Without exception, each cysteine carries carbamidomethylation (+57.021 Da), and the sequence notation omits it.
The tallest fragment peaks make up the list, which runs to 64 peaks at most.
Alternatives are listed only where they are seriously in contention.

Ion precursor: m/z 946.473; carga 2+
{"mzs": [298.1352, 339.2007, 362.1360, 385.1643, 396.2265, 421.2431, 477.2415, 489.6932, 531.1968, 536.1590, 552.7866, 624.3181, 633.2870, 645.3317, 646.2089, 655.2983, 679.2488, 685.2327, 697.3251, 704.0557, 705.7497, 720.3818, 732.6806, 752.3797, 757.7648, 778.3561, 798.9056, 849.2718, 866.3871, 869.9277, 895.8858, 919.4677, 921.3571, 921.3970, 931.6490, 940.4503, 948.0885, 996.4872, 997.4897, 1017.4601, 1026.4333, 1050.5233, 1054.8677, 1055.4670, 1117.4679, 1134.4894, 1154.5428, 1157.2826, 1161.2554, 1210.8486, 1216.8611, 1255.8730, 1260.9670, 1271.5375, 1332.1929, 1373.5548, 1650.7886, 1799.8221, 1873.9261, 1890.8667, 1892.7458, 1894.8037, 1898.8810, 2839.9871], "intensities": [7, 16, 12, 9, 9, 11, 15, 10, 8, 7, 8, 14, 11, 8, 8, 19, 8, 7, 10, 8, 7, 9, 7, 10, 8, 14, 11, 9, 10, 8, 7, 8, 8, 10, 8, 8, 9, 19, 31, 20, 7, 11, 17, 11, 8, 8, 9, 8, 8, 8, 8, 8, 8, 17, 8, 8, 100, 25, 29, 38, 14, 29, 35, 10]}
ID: QLPVASGQDPFQFQSSR
Probability: 0.90
Molecular formula: C83H126N24O27; Protein: Lamin tail domain-containing protein 2 (Lmntd2, Q0VET5); Position in protein: 444-460; Organism: Mus musculus; Neutral mass: 1890.931 Da; Residues the ladder does not order: Q1-L2, V4-D9, P10-F11, Q14-R17
Annotated peaks: 477.2415 y4 | 624.3181 y5 | 752.3797 y6 | 996.4872 y8 | 1650.7886 y15 | 339.2007 b3 | 421.2431 b4-17

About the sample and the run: Sample: Mus musculus. Experimental condition: material: sperm from caudal epididymis; time: 8 weeks old; multiplexed genotypes: Tmem232 knockout and wild type. The protease here was trypsin. Instrument: timsTOF Pro. Note that fragments of known charge are reported as if singly charged.